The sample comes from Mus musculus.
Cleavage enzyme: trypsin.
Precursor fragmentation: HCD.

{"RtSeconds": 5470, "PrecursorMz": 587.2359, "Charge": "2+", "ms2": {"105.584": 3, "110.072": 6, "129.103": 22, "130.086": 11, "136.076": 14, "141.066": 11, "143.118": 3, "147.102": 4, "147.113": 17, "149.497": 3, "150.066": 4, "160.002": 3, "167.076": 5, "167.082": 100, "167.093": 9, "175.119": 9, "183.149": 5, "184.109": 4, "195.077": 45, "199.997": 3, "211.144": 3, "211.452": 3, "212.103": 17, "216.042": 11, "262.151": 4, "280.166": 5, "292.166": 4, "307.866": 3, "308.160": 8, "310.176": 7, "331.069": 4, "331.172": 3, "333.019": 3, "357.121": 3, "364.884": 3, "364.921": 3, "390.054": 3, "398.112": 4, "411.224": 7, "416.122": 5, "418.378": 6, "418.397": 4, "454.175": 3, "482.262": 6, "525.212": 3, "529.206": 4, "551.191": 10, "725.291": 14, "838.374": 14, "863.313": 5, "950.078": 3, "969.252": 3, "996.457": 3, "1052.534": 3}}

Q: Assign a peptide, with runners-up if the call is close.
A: AS[Phospho]PLY[Phospho]ATYK
Estimated confidence: 99%
Alternative assignments: none

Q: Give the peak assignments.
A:
129.103,y1-H2O
130.086,y1-NH3
136.076,immonium Y
141.066,b2-H3PO4
147.113,y1
216.042,immonium Y(ph)
292.166,y2-H2O
310.176,y2
398.112,internal Y[Phospho]AT-H2O
411.224,y3
416.122,internal Y[Phospho]AT
454.175,internal PLY[Phospho]
482.262,y4
525.212,internal PLY[Phospho]A
529.206,internal LY[Phospho]AT
725.291,y5
838.374,y6